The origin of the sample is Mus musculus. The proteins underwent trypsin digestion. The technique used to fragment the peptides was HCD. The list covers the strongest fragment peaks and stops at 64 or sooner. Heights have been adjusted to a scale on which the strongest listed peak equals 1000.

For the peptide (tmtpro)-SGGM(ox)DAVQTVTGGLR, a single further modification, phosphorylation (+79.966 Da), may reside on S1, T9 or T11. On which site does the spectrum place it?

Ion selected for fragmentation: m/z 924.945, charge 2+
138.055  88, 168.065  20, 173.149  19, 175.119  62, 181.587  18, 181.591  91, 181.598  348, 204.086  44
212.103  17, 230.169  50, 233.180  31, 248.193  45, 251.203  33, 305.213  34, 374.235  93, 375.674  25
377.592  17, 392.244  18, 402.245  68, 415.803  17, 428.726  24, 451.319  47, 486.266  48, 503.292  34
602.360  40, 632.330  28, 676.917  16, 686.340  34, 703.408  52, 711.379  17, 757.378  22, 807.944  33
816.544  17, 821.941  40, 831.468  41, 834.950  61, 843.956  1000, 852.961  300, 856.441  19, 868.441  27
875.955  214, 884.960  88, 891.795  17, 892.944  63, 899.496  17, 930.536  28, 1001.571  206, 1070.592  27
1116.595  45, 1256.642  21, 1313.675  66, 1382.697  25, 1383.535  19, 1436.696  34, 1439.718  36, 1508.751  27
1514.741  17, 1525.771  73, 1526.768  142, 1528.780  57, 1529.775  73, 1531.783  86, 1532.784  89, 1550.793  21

What is seen for y7 at 703.408, y10 at 1001.571 and y11 at 1116.595 fits S1 and does not fit T9. Putting the modification on S1 matches y7 at 703.408, y10 at 1001.571 and y11 at 1116.595; putting it on T11 does not. The modification sits at S1, so the peptide is (tmtpro)-S(ph)GGM(ox)DAVQTVTGGLR.

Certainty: 0.99
Assignments: {"175.119": "y1", "402.245": "y4", "503.292": "y5", "602.360": "y6", "703.408": "y7", "831.468": "y8", "930.536": "y9", "1001.571": "y10", "1116.595": "y11", "486.266": "y5-NH3", "1313.675": "y14-CH4SO", "875.955": "precursor-H3PO4^2+", "892.944": "precursor-CH4SO^2+", "305.213": "intact tag"}